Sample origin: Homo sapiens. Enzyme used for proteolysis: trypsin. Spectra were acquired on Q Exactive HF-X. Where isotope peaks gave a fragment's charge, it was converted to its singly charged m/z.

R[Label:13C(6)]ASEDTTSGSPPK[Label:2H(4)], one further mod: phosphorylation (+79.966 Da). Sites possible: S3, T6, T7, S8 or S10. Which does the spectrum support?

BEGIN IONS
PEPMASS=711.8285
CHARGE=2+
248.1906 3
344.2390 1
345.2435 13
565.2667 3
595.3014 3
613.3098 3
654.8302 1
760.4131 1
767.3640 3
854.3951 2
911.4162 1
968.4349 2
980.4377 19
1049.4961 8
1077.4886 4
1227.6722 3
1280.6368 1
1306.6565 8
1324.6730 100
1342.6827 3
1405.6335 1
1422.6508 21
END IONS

Supporting ion data: b8 at 854.3951 and b9 at 911.4162. Fit: S10, not S8. Evidence: b7 at 767.3640, b8 at 854.3951 and b9 at 911.4162. Fits S10. Does not fit T7. Ion evidence (b7 at 767.3640, b8 at 854.3951 and b9 at 911.4162) fits S10, not T6. The site is S10: R[Label:13C(6)]ASEDTTSGS[Phospho]PPK[Label:2H(4)].

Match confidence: 99%
Annotated peaks: y2 at 248.1906; y3 at 345.2435; b5 at 565.2667; y8-98 at 760.4131; b7 at 767.3640; b8 at 854.3951; b9 at 911.4162; b10-98 at 980.4377; b11-98 at 1077.4886; precursor at 1422.6508